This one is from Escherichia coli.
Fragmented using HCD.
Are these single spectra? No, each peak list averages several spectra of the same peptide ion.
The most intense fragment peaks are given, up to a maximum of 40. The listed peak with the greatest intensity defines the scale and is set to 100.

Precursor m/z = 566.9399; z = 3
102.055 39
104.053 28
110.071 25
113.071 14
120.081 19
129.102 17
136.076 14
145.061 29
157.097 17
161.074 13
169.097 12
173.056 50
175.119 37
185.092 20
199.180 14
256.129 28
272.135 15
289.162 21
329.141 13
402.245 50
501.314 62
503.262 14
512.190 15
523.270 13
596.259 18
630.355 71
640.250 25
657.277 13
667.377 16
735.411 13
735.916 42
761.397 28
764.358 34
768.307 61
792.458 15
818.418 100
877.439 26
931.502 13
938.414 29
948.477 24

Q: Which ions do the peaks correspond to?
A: 175.12 (y1), 289.16 (y2), 402.25 (y3), 501.31 (y4), 630.36 (y5), 761.40 (y6), 818.42 (y7), 931.50 (y8), 173.06 (b1), 512.19 (b4), 640.25 (b5), 768.31 (b6), 938.41 (b8), 272.14 (y2-NH3), 145.06 (a1), 102.06 (imm(E)), 104.05 (imm(M)), 110.07 (imm(H))

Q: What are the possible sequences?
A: [+43.0058]-EMAHQQIGMEVLNR (prob. 99%)

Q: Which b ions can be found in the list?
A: b1, b4, b5, b6 and b8.